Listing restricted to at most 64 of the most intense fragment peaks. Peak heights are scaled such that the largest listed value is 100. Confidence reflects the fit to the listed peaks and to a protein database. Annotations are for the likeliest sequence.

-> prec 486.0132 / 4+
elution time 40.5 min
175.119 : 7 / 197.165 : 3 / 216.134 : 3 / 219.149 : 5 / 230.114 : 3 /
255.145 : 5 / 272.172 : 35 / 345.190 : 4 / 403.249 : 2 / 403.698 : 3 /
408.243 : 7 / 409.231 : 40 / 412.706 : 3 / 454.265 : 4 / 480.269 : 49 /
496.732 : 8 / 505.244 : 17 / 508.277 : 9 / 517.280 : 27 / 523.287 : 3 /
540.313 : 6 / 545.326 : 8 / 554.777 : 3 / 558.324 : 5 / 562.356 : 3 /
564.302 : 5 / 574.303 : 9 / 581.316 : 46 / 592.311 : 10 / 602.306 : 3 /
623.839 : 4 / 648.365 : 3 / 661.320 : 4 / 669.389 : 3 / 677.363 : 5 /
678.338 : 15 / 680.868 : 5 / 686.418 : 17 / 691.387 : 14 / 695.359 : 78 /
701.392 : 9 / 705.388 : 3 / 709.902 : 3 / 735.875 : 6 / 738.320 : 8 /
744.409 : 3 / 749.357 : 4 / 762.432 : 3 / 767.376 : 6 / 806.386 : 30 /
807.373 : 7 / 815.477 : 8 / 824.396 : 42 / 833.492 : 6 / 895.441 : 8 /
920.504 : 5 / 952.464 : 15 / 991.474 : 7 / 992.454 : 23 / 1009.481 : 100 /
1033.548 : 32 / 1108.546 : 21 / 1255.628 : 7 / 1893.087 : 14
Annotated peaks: 175.119 = y1 +R; 272.172 = y2 +P; 409.231 = y3 +H; 480.269 = y4 +A; 581.316 = y5 +T; 695.359 = y6 +N; 824.396 = y7 +E; 412.706 = y7(2+); 895.441 = y8 +A; 952.464 = y9 +G; 1009.481 = y10 +G; 505.244 = y10(2+); 1108.546 = y11 +V; 554.777 = y11(2+); 1255.628 = y12 +F; 735.875 = y14(2+) +SK; 558.324 = b5; 686.418 = b6 +K; 833.492 = b7 +F; 623.839 = b12(2+); 680.868 = b13(2+) +N; 255.145 = y2-17; 678.338 = y6-17; 806.386 = y7-18; 807.373 = y7-17; 403.698 = y7-18(2+); 991.474 = y10-18; 992.454 = y10-17; 496.732 = y10-17(2+); 454.265 = b4-17; 540.313 = b5-18; 669.389 = b6-17; 815.477 = b7-18; 408.243 = b7-18(2+); 216.134 = internal-SK; 230.114 = internal-TQ
Potential peptides: {"KLTQSKFVGGAENTAHPR": "99%"}
Modified residues: none
Elemental formula: C84H137N27O26
Share of listed intensity explained: 76%
Bond coverage: 14 of 17
Organism: Mus musculus
Stretches of unproven order: K1-Q4

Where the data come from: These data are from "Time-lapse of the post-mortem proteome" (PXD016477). Sample from Mus musculus. This study follows the proteome of the mouse mandible (dentary) through post-mortem time to see which cellular pathways persist or change after death. Dentaries from adult male mice kept at 21 °C after death were collected at 1, 3, 6, 24, 96, 168 and 720 h post-mortem, with three or four dentaries per time point, and compared by label-free spectral counting. The sample: strain: CBB6F1; material: mandible (dentary); genotype: wild type; treatment: post-mortem at 21 °C; time: 24 h post-mortem. Digestion protease: trypsin. Measurements were performed with Q Exactive as the instrument.